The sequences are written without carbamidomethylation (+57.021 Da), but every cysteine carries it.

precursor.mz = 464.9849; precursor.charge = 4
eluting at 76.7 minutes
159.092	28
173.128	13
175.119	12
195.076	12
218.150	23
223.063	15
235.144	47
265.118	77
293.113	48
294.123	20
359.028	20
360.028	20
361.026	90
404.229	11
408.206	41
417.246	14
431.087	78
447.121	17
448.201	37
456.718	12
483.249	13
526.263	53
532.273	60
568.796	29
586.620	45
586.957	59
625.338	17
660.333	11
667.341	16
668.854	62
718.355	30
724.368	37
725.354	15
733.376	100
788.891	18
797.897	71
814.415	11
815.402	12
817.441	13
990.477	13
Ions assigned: 159.092 (W immonium) | 218.150 (y2) | 235.144 (a2) | 265.118 (internal YE-28) | 293.113 (internal YE) | 404.229 (y3) | 568.796 (y9(2+)) | 586.620 (y14(3+)) | 586.957 (y14(3+) M+1) | 625.338 (y10(2+)) | 668.854 (y11(2+)) | 724.368 (y12-18(2+)) | 733.376 (y12(2+)) | 788.891 (y13-18(2+)) | 797.897 (y13(2+)) | 990.477 (y8-18)
Top hit: VYEESIKDREGFWAK (prob. 99%)
Modifications: none; Calculated monoisotopic mass: 1855.9105 Da; Matched intensity: 52%; Bond coverage: 8 of 14; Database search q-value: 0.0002; Protein match: Propionate--CoA ligase (acs, O67872); Location: 34-48; Taxon: Aquifex aeolicus; Measured neutral mass: 1855.910 Da
Looks chimeric with: NPWDLER/2 at m/z 465.23, with 175.119 (y1) | 417.246 (y3) | 532.273 (y4) | 718.355 (y5) | 815.402 (y6)

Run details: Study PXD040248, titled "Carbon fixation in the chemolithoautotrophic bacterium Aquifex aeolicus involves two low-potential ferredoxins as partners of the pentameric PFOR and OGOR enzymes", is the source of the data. The sample was taken from Aquifex aeolicus. Experimental condition: strain: VF5; material: cells; medium: SME mineral medium with H2/CO2 and thiosulfate; time: late exponential phase; extract: soluble fraction. Cleavage enzyme: trypsin. Acquired on Q Exactive with HCD.